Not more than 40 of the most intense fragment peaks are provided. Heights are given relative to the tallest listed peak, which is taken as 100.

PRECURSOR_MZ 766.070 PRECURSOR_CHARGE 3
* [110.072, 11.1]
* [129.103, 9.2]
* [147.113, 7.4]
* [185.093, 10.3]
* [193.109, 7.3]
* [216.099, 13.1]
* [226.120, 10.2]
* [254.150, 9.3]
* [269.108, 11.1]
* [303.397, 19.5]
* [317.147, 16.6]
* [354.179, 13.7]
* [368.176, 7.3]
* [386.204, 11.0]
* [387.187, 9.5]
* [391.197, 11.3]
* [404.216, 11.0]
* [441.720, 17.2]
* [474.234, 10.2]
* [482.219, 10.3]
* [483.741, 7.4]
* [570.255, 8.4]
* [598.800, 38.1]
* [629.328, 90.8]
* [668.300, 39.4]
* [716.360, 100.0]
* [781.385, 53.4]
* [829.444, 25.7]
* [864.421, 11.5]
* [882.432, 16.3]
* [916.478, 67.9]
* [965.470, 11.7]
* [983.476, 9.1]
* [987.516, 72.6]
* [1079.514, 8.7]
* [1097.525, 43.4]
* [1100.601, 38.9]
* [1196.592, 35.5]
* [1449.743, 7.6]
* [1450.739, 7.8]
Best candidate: HMVNWITTNVLASISPQQEK [99%]
Calculated mass: 2295.1682 Da
Explained intensity: 93%
Protein: ATP synthase subunit b, mitochondrial (ATPsynB, Q94516)
Protein positions: 204-223
Neutral mass: 2295.188 Da
Order not shown by the fragments: H1-M2, P16-Q17, Q18-E19
Ion assignments:
* 147.11 = y1+
* 404.22 = y3+
* 629.33 = y5+
* 716.36 = y6+
* 829.44 = y7+
* 916.48 = y8+
* 987.52 = y9+
* 1100.60 = y10+
* 269.11 = b2+
* 368.18 = b3+
* 482.22 = b4+
* 668.30 = b5+
* 781.39 = b6+
* 391.20 = b6++
* 882.43 = b7+
* 441.72 = b7++
* 983.48 = b8+
* 1097.53 = b9+
* 1196.59 = b10+
* 598.80 = b10++
* 129.10 = y1-H2O+
* 386.20 = y3-H2O+
* 387.19 = y3-NH3+
* 864.42 = b7-H2O+
* 965.47 = b8-H2O+
* 1079.51 = b9-H2O+
* 1449.74 = b13-H2O+
* 185.09 = int. SP
* 216.10 = int. TN
* 226.12 = int. PQ
* 317.15 = int. TTN
* 354.18 = int. PQQ
* 110.07 = imm(H)
* 1450.74 = b13-H2O+ 13C

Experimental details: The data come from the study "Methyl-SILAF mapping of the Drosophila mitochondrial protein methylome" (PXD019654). Material from Drosophila melanogaster was analysed. The digest was prepared with trypsin. Which fragmentation method? HCD.